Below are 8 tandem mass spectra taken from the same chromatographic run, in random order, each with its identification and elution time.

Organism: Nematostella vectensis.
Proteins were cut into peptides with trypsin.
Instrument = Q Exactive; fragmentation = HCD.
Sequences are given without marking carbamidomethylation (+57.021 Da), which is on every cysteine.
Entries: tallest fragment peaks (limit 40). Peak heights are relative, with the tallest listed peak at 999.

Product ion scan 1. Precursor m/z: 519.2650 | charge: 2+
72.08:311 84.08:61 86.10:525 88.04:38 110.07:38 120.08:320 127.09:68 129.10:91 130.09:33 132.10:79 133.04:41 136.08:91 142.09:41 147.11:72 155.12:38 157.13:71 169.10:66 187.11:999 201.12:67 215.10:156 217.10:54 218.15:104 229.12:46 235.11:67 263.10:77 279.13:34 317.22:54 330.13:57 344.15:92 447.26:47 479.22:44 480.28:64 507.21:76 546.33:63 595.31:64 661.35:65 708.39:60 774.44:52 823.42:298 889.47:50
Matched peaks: 72.08: imm(V), 84.08: imm(K-NH3), 86.10: imm(L/I), 88.04: a1, 129.10: y1-H2O, 130.09: y1-NH3, 136.08: imm(Y), 147.11: y1, 187.11: a2, 201.12: y2-NH3, 215.10: b2, 218.15: y2, 229.12: DL internal, 317.22: y3, 330.13: b3, 344.15: DLD internal, 480.28: y4, 507.21: DLDY internal, 595.31: y5, 708.39: y6, 823.42: y7
First choice: DVDLDYVAK
Estimated confidence: 0.99
RT: 78.4 min

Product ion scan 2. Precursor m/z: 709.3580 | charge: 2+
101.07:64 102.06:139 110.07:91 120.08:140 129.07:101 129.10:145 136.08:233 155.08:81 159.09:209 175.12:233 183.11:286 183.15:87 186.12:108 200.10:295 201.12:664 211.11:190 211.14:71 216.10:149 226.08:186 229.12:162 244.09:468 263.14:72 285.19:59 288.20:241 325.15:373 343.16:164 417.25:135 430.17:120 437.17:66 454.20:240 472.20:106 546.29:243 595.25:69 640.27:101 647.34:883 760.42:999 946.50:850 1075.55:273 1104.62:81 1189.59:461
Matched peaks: 102.06: a1, 159.09: imm(W), 175.12: y1, 201.12: a2, 211.11: b2-H2O, 216.10: NE-CO internal, 226.08: NE-H2O internal, 229.12: b2, 244.09: NE internal, 288.20: y2, 325.15: b3-H2O, 343.16: b3, 417.25: y3, 430.17: NEW internal, 454.20: b4-H2O, 472.20: b4, 546.29: y4, 640.27: b5-H2O, 647.34: y5, 760.42: y6, 946.50: y7, 1075.55: y8, 1189.59: y9
First choice: EVNEWLTEEIR
Estimated confidence: 0.99
RT: 100.3 min

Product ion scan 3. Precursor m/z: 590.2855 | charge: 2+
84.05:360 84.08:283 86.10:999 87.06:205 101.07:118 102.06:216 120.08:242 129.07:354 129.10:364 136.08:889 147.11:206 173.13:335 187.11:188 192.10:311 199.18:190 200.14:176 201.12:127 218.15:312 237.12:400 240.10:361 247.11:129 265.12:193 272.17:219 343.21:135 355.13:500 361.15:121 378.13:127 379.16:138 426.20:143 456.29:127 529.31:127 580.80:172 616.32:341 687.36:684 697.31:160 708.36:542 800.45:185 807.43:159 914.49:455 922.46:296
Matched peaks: 84.05: imm(E-H2O), 84.08: imm(K-NH3), 86.10: imm(L/I), 101.07: imm(Q), 102.06: a1, 120.08: imm(F), 129.10: y1-H2O, 147.11: y1, 200.14: y2-H2O, 201.12: y2-NH3, 218.15: y2, 240.10: b2-H2O, 355.13: b3-H2O, 378.13: DDF internal, 708.36: y6, 807.43: y7, 922.46: y8
First choice: EQDVDDFIAK
Estimated confidence: 0.99
Likely also present: YTNLACLAPR, 2+, precursor 589.81. Ions: 265.12: b2, 272.17: y2, 343.21: y3, 379.16: b3, 456.29: y4, 616.32: y5, 687.36: y6, 800.45: y7, 914.49: y8
RT: 75.2 min

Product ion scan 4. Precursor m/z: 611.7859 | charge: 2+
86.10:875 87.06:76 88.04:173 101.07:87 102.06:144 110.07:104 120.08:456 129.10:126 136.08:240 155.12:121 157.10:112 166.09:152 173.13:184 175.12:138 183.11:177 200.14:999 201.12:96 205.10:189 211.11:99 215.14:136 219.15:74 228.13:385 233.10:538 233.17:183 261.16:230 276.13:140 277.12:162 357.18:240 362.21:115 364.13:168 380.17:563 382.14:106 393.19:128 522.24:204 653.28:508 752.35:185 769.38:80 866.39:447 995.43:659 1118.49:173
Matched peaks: 86.10: imm(L/I), 87.06: a1, 102.06: imm(E), 175.12: y1, 200.14: a2, 211.11: b2-NH3, 228.13: b2, 357.18: b3, 393.19: y3, 522.24: y4, 653.28: y5, 752.35: y6, 866.39: y7, 995.43: y8
First choice: NLENVMESMR
Estimated confidence: 0.99
RT: 90.1 min

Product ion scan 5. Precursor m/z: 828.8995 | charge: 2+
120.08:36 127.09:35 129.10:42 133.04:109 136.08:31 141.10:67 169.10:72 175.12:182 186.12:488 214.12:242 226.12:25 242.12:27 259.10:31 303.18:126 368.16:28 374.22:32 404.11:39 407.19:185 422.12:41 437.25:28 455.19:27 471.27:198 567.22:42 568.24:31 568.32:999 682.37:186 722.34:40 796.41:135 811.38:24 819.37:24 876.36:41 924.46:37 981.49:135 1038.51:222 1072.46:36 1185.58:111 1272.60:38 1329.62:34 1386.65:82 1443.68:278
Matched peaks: 120.08: imm(F), 141.10: PA-CO internal, 169.10: PA internal, 175.12: y1, 186.12: a2, 214.12: b2, 259.10: GGGS internal, 303.18: y2, 368.16: b5-NH3, 374.22: y3, 455.19: b6-NH3, 471.27: y4, 568.32: y5, 682.37: y6, 722.34: y15(2+), 796.41: y7, 924.46: y8, 981.49: y9, 1038.51: y10, 1072.46: b12-NH3, 1185.58: y11, 1329.62: y13, 1386.65: y14, 1443.68: y15
First choice: NVGGGSFGGQNNPPAQR
Estimated confidence: 0.99
RT: 41.7 min

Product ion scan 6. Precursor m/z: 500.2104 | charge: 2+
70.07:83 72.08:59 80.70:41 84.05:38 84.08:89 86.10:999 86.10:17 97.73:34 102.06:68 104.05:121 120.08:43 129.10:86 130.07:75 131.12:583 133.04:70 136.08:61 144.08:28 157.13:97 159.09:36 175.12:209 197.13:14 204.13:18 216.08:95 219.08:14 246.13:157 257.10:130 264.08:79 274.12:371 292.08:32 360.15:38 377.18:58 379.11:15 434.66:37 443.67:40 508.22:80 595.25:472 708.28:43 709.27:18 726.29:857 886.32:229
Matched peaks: 86.10: imm(L/I), 104.05: imm(M), 133.04: imm(C(cam)), 175.12: y1, 219.08: MS internal, 246.13: a2, 264.08: CM-CO internal, 274.12: b2, 292.08: CM internal, 360.15: y3-NH3, 377.18: y3, 379.11: CMS internal, 434.66: y7-H2O(2+), 443.67: y7(2+), 508.22: y4, 595.25: y5, 708.28: y6-H2O, 709.27: y6-NH3, 726.29: y6, 886.32: y7
First choice: LCMSMSDR
Estimated confidence: 0.99
RT: 45.6 min

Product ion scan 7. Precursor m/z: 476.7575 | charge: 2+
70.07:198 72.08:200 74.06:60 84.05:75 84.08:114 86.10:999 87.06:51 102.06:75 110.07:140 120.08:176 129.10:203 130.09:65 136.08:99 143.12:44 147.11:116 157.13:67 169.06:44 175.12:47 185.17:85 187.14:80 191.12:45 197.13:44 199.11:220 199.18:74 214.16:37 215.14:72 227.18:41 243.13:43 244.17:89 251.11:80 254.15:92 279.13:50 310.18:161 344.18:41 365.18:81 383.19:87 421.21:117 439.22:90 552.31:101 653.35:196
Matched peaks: 74.06: imm(T), 84.05: imm(E-H2O), 84.08: imm(K-NH3), 86.10: imm(L/I), 102.06: a1, 129.10: y1-H2O, 130.09: y1-NH3, 136.08: imm(Y), 147.11: y1, 169.06: b2-H2O, 187.14: IT-CO internal, 197.13: IT-H2O internal, 215.14: IT internal, 243.13: IE internal, 310.18: y2, 344.18: TIE internal, 383.19: b4-H2O, 421.21: y3-H2O, 439.22: y3, 552.31: y4, 653.35: y5
First choice: EGITIEYK
Estimated confidence: 0.99
RT: 63.0 min

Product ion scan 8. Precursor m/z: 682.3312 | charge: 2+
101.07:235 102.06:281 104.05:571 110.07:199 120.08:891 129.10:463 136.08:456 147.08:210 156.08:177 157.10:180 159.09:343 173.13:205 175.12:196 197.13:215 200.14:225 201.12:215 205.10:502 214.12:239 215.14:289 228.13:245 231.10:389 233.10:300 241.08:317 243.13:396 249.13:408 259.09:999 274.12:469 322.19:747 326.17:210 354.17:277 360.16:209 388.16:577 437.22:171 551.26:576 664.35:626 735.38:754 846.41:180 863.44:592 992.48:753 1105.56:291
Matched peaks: 101.07: imm(Q), 102.06: a1, 120.08: imm(F), 175.12: y1, 200.14: IN-CO internal, 215.14: EI-CO internal, 228.13: IN internal, 231.10: a2, 241.08: b2-H2O, 243.13: EI internal, 259.09: b2, 322.19: y2, 354.17: b3-H2O, 437.22: y3, 551.26: y4, 664.35: y5, 735.38: y6, 846.41: y7-NH3, 863.44: y7, 992.48: y8, 1105.56: y9
First choice: EEIEQAINDFR
Estimated confidence: 0.99
RT: 96.0 min